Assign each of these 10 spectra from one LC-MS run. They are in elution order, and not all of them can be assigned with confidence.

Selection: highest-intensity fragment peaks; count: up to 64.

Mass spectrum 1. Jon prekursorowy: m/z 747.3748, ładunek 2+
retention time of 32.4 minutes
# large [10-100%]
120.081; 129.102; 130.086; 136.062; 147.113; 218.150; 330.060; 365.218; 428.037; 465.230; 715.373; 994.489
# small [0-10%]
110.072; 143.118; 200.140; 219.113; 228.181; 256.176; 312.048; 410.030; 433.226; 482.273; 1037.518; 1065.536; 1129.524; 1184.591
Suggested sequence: RVPETM[Oxidation]QAEAFAK [0.99]
Modifications: oxidation on M6; Chemical formula: C64H104N18O21S; Backbone bonds with an ion: 6 of 12; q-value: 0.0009; Residues whose order the peaks leave open: R1-V2, P3-E4, T5-A8, E9-A10
Assigned peaks: 120.081 immonium F; 129.102 y1-H2O; 130.086 y1-NH3; 147.113 y1; 200.140 y2-H2O; 218.150 y2; 228.181 a2; 256.176 b2; 365.218 y3; 465.230 b8²⁺; 482.273 b4; 715.373 precursor-CH4SO²⁺; 994.489 b9-CH4SO; 1065.536 b10-CH4SO; 1129.524 b10

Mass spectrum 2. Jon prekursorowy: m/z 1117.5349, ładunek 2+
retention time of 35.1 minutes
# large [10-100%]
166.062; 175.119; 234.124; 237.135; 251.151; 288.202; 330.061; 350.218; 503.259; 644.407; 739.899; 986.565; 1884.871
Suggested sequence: LHVHDENNEC[Carbamidomethyl]GIGDKVEIR [0.90]
Modifications: carbamidomethylation on C10; Chemical formula: C92H148N30O33S; Backbone bonds with an ion: 6 of 18; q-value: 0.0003; Protein match: Small ribosomal subunit protein uS17 (rpsQ, A6TEW3); Organism: Klebsiella pneumoniae; Residues whose order the peaks leave open: L1-H2, H4-C10, G11-D14, K15-E17
Assigned peaks: 175.119 y1; 237.135 internal HV; 251.151 b2; 288.202 y2; 350.218 b3; 644.407 y5; 986.565 y9; 1884.871 y16

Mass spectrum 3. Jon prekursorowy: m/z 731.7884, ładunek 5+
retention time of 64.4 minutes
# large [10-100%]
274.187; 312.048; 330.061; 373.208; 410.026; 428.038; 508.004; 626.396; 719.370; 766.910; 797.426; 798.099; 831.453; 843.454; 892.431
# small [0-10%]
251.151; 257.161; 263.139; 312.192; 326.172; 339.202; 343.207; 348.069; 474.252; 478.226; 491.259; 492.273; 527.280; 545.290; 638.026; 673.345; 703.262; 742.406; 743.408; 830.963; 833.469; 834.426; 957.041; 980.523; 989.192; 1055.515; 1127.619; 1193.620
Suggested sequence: TPLQSYPLDIHHVQDHLKALADRYAVVANDVR [0.90]
Modifications: none; Chemical formula: C163H256N48O48; Backbone bonds with an ion: 8 of 31; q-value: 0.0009; Residues whose order the peaks leave open: T1-L3, Q4-S5, P7-H11, H12-L17, A19-Y24, A25-D30, V31-R32
Assigned peaks: 257.161 y2-NH3; 274.187 y2; 312.192 b3; 326.172 internal PLD; 339.202 internal PLQ; 527.280 b5; 766.910 y14²⁺; 797.426 y21³⁺; 830.963 y15²⁺; 843.454 y8; 989.192 y26³⁺

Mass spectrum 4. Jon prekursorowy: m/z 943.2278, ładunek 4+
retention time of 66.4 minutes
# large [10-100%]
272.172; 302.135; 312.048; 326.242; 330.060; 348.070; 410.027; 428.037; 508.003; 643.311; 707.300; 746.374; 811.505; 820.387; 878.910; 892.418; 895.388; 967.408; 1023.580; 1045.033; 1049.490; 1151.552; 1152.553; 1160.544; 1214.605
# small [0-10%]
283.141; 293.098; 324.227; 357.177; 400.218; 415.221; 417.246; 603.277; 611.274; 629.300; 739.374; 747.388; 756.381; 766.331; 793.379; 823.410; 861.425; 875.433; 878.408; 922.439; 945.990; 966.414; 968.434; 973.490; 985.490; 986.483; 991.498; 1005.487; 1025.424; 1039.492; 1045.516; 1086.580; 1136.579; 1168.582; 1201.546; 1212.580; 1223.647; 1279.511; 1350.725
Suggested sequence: SDVLFNFNKATLKPEGQQALDQLYTQLSNM[Oxidation]DPK [0.90]
Modifications: oxidation on M30; Chemical formula: C166H261N43O55S; Backbone bonds with an ion: 10 of 32; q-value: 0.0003; Residues whose order the peaks leave open: S1-V3, F5-F7, N8-A10, T11-L12, K13-A19, L20-L23, T25-Q26, S28-K33
Assigned peaks: 302.135 b3; 415.221 b4; 707.300 y6; 820.387 y7; 823.410 b7; 1045.033 b19²⁺; 1049.490 y9; 1136.579 b10; 1212.580 y10; 1214.605 b22-NH3²⁺; 1350.725 b12

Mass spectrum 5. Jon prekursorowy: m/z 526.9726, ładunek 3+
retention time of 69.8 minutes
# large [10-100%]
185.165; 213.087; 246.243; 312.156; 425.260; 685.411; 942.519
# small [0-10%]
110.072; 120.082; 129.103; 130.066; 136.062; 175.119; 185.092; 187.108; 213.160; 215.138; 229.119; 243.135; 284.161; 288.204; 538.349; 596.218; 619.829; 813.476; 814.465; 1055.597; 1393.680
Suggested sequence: VLPDVLEQFIHLR [0.99]
Modifications: none; Chemical formula: C74H119N19O19; Backbone bonds with an ion: 9 of 12; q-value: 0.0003; Protein match: ATP synthase subunit delta (atpH, A6TG39); Organism: Klebsiella pneumoniae; Residues whose order the peaks leave open: V1-L2, P3-V5
Assigned peaks: 110.072 immonium H; 120.082 immonium F; 175.119 y1; 185.165 a2; 213.160 b2; 288.204 y2; 312.156 internal PDV; 425.260 y3; 538.349 y4; 685.411 y5; 813.476 y6; 942.519 y7; 1055.597 y8

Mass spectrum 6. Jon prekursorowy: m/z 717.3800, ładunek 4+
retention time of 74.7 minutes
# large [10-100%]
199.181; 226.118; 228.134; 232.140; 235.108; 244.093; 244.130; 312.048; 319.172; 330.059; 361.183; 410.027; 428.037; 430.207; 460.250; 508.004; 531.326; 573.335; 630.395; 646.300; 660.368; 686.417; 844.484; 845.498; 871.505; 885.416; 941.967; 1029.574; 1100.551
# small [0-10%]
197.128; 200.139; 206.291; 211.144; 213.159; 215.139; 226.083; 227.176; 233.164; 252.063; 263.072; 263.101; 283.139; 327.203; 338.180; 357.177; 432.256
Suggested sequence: DKWPSTEQYAGHLQQLIGQILVEGR [0.90]
Modifications: none; Chemical formula: C128H200N36O39; Backbone bonds with an ion: 10 of 24; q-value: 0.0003; Residues whose order the peaks leave open: D1-K2, P4-Q15, G18-Q19, G24-R25
Assigned peaks: 226.118 b2-H2O; 232.140 y2; 244.130 b2; 361.183 y3; 430.207 b3; 460.250 y4; 573.335 y5; 686.417 y6; 871.505 y8; 885.416 b15²⁺; 941.967 b16²⁺
Probable co-eluting peptide: DM[Oxidation]VNELASEINADVVVIGSR [z=3] - 319.172 y3; 432.256 y4; 531.326 y5; 630.395 y6; 844.484 y8; 1029.574 y10

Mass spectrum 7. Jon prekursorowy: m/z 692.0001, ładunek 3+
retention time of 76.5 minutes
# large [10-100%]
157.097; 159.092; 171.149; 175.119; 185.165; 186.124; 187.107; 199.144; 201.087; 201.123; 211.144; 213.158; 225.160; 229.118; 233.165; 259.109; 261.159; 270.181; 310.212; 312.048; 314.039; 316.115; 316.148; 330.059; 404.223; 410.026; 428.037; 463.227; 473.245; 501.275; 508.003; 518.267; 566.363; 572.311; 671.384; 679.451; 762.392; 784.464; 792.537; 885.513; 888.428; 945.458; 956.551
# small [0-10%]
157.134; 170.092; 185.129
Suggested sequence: GVLFLVDTWGGS[Phospho]PFNAASR [0.90]
Modifications: phosphorylation on S12; Chemical formula: C92H137N24O29P; Backbone bonds with an ion: 6 of 18; Residues whose order the peaks leave open: G1-V2, F4-S12, P13-F14, A16-S18
Assigned peaks: 157.097 b2; 159.092 immonium W; 175.119 y1; 270.181 b3; 316.148 internal VDT; 404.223 y4; 518.267 y5; 762.392 y7; 888.428 y9-H3PO4; 945.458 y10-H3PO4

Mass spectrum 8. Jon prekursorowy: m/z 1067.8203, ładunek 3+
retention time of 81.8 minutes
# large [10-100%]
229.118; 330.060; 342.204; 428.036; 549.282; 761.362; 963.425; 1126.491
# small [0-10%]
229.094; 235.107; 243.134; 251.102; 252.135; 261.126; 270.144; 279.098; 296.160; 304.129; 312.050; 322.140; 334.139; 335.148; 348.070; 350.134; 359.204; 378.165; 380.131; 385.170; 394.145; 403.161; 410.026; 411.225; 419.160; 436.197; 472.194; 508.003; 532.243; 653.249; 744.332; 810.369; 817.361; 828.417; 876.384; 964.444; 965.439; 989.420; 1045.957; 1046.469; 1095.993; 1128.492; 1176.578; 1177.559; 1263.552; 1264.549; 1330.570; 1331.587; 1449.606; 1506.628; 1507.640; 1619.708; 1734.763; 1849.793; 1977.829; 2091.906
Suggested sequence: DLISSFADYVLENDLGGEHYSDPDLTC[Carbamidomethyl]R [0.99]
Modifications: carbamidomethylation on C27; Chemical formula: C138H205N35O51S; Backbone bonds with an ion: 16 of 27; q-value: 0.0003; Residues whose order the peaks leave open: D1-L2, S4-V10, E12-N13, G17-E18, P23-D24, C27-R28
Assigned peaks: 229.118 b2; 235.107 internal SF; 243.134 internal LE; 251.102 internal YS; 279.098 internal DY; 304.129 internal SSF-H2O; 322.140 internal SSF; 334.139 internal FAD; 335.148 y2; 342.204 b3; 350.134 internal ADY; 378.165 internal DYV; 411.225 b4-H2O; 436.197 y3; 549.282 y4; 744.332 y6-NH3; 761.362 y6; 810.369 y14²⁺; 876.384 y7; 963.425 y8; 989.420 y17²⁺; 1045.957 y18²⁺; 1126.491 y9; 1263.552 y10; 1264.549 y10 isotope; 1449.606 y12; 1506.628 y13; 1507.640 y13 isotope; 1619.708 y14; 1734.763 y15; 1977.829 y17

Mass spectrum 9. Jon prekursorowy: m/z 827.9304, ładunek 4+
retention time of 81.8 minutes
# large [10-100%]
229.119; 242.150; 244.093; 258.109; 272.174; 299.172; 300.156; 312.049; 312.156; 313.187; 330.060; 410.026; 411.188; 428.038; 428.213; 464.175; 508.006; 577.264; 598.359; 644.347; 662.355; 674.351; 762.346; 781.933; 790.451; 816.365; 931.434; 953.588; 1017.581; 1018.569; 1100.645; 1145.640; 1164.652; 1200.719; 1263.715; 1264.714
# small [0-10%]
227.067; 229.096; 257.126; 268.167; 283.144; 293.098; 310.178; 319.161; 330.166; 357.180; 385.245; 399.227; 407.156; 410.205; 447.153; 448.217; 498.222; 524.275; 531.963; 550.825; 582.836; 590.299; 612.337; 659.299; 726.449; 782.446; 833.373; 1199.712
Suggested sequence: DQYGINAASSAQEVAQIADIVFGAVKPGIM[Oxidation]TK [0.90]
Modifications: oxidation on M30; Chemical formula: C145H234N38O48S; Backbone bonds with an ion: 12 of 31; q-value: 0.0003; Residues whose order the peaks leave open: D1-Q2, N6-A7, S9-I17, A18-I20, G23-V25, P27-K32
Assigned peaks: 227.067 b2-NH3; 244.093 b2; 257.126 internal NAA; 268.167 internal PGI; 299.172 internal INA; 300.156 internal EVA; 313.187 internal AQI; 357.180 internal QEV; 399.227 internal ADIV; 407.156 b3; 428.213 internal AQEV; 447.153 b4-NH3; 448.217 internal YGIN; 464.175 b4; 550.825 y11-CH4SO²⁺; 577.264 b5; 582.836 y11²⁺; 598.359 y6-CH4SO; 644.347 y6-H2O; 662.355 y6; 726.449 y7-CH4SO; 762.346 b7; 781.933 y15²⁺; 790.451 y7; 816.365 b8-NH3; 833.373 b8; 1017.581 y10; 1100.645 y11-CH4SO; 1164.652 y11; 1199.712 y12-CH4SO; 1200.719 y12-CH4SO isotope; 1263.715 y12; 1264.714 y12 isotope

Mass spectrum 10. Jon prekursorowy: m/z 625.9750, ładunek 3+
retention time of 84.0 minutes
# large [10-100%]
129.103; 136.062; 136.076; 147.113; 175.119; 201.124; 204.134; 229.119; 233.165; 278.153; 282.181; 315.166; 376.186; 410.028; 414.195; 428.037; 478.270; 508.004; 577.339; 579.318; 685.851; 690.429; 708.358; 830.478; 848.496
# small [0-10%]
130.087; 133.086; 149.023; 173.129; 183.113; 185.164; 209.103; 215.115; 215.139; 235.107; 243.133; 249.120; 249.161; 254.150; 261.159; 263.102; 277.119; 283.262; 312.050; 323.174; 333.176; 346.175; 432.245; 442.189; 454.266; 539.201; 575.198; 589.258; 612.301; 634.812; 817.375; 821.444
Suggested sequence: IDFIDSS[Phospho]GLGTLVSLMK [0.50]; alternatively IDFIDS[Phospho]SGLGTLVSLMK [0.45]
Assigned peaks (best match): 129.103 y1-H2O; 130.087 y1-NH3; 147.113 y1; 201.124 a2; 229.119 b2; 278.153 y2; 376.186 b3; 478.270 y4; 577.339 y5; 690.429 y6; 817.375 b8-H3PO4; 830.478 y8-H2O; 848.496 y8

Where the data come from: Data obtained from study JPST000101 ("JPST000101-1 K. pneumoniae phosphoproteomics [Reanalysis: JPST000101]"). The origin of the sample is Klebsiella pneumoniae. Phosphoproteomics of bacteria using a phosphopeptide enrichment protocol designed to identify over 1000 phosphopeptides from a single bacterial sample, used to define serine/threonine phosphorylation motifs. Recorded for this sample: extract: phosphopeptide enrichment. Peptides were generated by digestion with trypsin. The instrument was TripleTOF 5600.